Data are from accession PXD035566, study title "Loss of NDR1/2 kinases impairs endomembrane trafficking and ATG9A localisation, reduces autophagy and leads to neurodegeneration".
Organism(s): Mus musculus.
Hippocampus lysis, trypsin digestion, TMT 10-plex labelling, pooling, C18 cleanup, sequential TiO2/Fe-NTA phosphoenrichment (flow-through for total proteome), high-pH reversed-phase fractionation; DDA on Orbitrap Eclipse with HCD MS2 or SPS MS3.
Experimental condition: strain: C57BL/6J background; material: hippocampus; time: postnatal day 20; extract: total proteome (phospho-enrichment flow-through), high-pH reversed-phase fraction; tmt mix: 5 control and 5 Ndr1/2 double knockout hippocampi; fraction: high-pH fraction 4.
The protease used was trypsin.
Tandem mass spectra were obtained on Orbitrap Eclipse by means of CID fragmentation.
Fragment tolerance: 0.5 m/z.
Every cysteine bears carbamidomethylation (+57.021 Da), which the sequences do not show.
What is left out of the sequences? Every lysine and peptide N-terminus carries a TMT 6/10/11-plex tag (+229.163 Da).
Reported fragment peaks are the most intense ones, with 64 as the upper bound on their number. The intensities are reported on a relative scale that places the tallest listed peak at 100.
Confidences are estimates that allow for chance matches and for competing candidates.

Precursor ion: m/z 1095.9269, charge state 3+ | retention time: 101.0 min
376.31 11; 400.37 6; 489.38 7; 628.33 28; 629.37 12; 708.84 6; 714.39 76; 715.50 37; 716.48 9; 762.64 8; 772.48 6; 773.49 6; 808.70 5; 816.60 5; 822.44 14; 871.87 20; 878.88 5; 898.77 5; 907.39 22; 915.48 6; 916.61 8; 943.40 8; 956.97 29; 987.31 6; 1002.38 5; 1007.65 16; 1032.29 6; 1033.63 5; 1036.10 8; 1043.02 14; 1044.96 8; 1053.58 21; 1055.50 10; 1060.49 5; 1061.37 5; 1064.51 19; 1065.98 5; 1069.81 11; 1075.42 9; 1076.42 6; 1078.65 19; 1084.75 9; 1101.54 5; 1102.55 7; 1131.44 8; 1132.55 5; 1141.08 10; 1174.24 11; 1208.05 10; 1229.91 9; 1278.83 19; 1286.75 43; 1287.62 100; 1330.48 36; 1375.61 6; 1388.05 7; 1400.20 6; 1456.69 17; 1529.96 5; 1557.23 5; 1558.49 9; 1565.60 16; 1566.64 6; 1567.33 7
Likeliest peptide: GIIDSTVSEQRQVVAVTGDGTNDGPALK - 98%
Elemental formula: C134[13C]8H239N37[15N]2O49 | Theoretical neutral mass: 3284.7618 Da | Mass error: -0.9 ppm | Share of listed intensity explained: 33% | Cleavages seen: 14 of 27 | Protein: Plasma membrane calcium-transporting ATPase 1 (Atp2b1, G5E829) | Residues: 779-806 | Precursor neutral mass: 3284.759 Da | Residues the ladder does not order: G1-I2, I3-D4, S5-T6, Q10-Q12, V14-A15, V16-D19, G20-T21, N22-D23, G24-A26
Assigned peaks: 714.39 y5, 956.97 b16++ or y26-H2O+++, 628.33 b4, 907.39 b15++, 871.87 y16++ or b14++, 1456.69 y13-NH3, 822.44 y15++, 629.37 b4 13C, 376.31 y1, 943.40 y7, 1131.44 b9, 489.38 y2, 772.48 b12++, 915.48 b7, 400.37 b2, 1002.38 b8, 816.60 b6, 1132.55 b9 13C, 1101.54 y9